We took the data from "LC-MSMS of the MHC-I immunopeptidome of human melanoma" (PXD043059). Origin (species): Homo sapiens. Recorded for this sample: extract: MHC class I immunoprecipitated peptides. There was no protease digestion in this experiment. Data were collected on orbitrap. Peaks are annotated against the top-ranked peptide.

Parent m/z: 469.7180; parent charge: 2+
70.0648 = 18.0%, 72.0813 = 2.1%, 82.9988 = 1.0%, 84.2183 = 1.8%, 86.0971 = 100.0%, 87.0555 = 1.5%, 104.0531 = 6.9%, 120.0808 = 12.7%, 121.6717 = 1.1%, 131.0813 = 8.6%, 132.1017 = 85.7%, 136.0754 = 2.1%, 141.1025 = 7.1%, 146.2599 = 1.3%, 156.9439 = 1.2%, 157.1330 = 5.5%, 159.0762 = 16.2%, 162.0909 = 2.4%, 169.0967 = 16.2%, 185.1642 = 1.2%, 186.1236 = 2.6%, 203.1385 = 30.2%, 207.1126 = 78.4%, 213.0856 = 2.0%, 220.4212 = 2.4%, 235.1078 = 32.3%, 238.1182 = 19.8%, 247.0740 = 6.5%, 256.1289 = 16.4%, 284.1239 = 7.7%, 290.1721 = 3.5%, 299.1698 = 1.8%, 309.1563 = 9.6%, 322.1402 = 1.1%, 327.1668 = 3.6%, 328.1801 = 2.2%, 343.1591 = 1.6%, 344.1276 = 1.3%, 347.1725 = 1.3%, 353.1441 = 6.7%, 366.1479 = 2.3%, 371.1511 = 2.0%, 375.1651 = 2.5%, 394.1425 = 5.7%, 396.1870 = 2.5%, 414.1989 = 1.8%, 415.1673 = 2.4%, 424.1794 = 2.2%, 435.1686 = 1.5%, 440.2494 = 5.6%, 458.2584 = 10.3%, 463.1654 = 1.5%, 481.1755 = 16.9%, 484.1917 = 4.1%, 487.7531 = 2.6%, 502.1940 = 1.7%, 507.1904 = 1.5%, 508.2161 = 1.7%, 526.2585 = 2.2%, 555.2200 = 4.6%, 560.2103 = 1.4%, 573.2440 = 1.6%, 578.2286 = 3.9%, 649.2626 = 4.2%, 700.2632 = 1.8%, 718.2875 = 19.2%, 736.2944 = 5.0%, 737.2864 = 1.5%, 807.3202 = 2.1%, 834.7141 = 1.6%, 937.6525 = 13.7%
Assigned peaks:
Imm-P	70.06
Imm-L/I	86.10
Imm-M	104.05
Imm-F	120.08
internal AS-CO	131.08
y1+	132.10
internal PA-CO	141.10
internal AS	159.08
internal PA	169.10
y2+	203.14
a2+	207.11
internal DP	213.09
b2+	235.11
internal PAS-H2O	238.12
internal MD	247.07
internal PAS	256.13
internal DPA	284.12
y3+	290.17
internal PASA	327.17
internal MDP	344.13
b3+	366.15
internal FMD	394.14
internal MDPA	415.17
y5-H2O+	440.25
y5+	458.26
b4-H2O+	463.17
b4+	481.18
b5-H2O+	560.21
b5+	578.23
b6+	649.26
b7-H2O+	718.29
b7+	736.29
Best match: SFMDPASAL (99%)
Chemical formula: C41H63N9O14S
Precursor mass error: -0.1 ppm
Matched intensity: 84%
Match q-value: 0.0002
Organism: Homo sapiens
Precursor neutral mass: 937.421 Da